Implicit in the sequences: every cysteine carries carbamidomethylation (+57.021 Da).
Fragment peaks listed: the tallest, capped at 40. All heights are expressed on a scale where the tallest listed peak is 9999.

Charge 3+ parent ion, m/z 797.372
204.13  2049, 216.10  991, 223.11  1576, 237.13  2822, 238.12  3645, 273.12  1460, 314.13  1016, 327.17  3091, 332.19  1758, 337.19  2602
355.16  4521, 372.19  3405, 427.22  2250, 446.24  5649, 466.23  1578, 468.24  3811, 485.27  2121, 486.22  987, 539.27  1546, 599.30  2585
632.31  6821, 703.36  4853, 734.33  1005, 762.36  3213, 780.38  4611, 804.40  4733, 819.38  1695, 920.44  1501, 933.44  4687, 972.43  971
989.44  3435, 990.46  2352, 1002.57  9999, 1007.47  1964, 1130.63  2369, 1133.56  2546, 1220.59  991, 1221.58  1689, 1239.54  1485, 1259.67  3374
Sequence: VHTNFYGTSYSSLETAWNQGK
How sure: high, 99%
Chemical formula: C107H152N28O35
Monoisotopic mass: 2389.0975 Da
Bonds covered: 15 of 20
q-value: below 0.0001
Source protein: Guanylate kinase (gmk, P60549)
Position in protein: 74-94
Taxon: Bdellovibrio bacteriovorus
Precursor neutral mass: 2389.094 Da
Fragment matches: 204.13 is y2; 216.10 is int TN; 237.13 is b2; 332.19 is y3; 446.24 is y4; 599.30 is b5; 632.31 is y5; 703.36 is y6; 762.36 is b6; 804.40 is y7; 819.38 is b7; 920.44 is b8; 933.44 is y8; 989.44 is b9-H2O; 1007.47 is b9; 1133.56 is y10; 1220.59 is y11; 1239.54 is b11-H2O

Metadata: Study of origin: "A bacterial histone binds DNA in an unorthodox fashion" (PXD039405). The sample: organism: Bdellovibrio bacteriovorus; material: cells; extract: whole cell extract; method: Q Exactive, HCD, 120 min gradient. For digestion, trypsin was used. Fragmentation method: HCD.